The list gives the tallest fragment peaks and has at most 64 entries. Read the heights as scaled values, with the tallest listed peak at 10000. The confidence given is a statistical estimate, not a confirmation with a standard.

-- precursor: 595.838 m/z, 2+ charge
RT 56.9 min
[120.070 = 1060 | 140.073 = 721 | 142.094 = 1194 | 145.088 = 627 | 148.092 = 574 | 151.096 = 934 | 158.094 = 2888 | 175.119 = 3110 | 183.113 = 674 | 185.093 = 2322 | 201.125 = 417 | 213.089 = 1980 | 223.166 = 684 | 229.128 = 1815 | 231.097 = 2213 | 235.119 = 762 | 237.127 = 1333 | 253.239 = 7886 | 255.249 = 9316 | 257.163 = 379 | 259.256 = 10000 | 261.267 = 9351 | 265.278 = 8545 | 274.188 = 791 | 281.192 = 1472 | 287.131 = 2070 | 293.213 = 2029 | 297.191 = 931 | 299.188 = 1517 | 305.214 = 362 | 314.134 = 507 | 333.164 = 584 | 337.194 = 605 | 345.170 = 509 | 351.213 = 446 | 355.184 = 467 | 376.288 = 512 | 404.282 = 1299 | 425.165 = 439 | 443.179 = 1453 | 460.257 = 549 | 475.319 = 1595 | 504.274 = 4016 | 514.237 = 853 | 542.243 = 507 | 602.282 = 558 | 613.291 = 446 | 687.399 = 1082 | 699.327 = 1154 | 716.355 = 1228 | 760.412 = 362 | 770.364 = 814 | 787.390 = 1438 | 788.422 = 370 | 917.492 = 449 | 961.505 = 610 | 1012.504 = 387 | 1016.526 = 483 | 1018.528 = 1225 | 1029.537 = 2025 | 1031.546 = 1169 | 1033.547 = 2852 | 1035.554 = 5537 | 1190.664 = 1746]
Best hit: (tmtpro)-VAPDTEVR (0.99)
Modified residues: a TMTpro tag on the N-terminus | Elemental formula: C45[13C]7H88N12[15N]2O17 | Monoisotopic mass: 1189.6627 Da | Intensity explained: 20% | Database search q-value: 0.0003 | Neutral mass: 1189.661 Da | Residues whose order the peaks leave open: P3-D4, T5-E6
Assigned peaks:
158.09	y1-NH3
175.12	y1
257.16	y2-NH3
274.19	y2
305.21	whole tag
376.29	a1
404.28	b1
475.32	b2
504.27	y4
602.28	y5-NH3
687.40	b4
699.33	y6-NH3
716.36	y6
770.36	y7-NH3
787.39	y7
917.49	b6
1190.66	precursor

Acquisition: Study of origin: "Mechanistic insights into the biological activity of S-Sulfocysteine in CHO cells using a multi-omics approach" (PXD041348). The sample was prepared from Cricetulus griseus. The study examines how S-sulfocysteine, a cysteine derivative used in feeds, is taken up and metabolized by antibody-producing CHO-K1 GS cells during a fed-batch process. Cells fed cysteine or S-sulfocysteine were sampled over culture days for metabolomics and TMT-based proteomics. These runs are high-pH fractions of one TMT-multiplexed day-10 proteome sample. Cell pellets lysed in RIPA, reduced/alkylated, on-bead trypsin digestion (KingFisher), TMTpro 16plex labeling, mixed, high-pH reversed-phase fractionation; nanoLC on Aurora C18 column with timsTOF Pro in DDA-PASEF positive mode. The protease used was trypsin. What were the spectra measured on? timsTOF Pro.